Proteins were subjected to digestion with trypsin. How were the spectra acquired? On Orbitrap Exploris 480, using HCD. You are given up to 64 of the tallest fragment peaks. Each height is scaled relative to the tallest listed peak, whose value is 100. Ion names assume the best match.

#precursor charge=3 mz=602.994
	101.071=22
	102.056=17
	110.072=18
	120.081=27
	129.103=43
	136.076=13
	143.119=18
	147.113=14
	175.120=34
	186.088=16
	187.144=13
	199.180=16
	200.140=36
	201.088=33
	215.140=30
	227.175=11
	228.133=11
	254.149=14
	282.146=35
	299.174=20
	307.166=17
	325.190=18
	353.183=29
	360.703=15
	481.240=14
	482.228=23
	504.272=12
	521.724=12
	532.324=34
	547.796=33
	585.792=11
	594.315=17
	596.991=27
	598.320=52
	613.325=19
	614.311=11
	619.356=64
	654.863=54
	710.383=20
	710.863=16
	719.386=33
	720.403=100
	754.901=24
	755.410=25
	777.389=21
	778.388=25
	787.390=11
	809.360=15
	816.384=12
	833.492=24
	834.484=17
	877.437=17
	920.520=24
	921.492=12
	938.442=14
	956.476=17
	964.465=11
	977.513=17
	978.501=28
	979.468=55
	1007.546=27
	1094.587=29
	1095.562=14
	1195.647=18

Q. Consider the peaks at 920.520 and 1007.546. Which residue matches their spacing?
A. The residue matching the gap of 87.026 is serine (S), residue mass 87.032.

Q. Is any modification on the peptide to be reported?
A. No reportable modification.

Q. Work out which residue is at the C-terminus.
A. R (arginine).

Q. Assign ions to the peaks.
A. 101.071 is a1; 102.056 is immonium E; 175.120 is y1; 186.088 is b2; 187.144 is int. LT-CO; 200.140 is int. AK; 201.088 is int. AE; 215.140 is int. LT; 282.146 is b3-NH3; 299.174 is b3; 353.183 is b4-NH3; 360.703 is y7(2+); 481.240 is b5-H2O; 482.228 is b5-NH3; 532.324 is y5; 547.796 is y11(2+); 596.991 is precursor-H2O(3+); 598.320 is y12(2+); 619.356 is y6; 654.863 is y13(2+); 710.383 is y14-H2O(2+); 710.863 is y14-NH3(2+); 719.386 is y14(2+); 720.403 is y7; 754.901 is y15(2+); 755.410 is y15(2+) 13C; 833.492 is y8; 920.520 is y9; 956.476 is b10-H2O; 1007.546 is y10; 1094.587 is y11; 1195.647 is y12

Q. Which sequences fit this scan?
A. QGLAELTSSSLTSGTAKR - 99%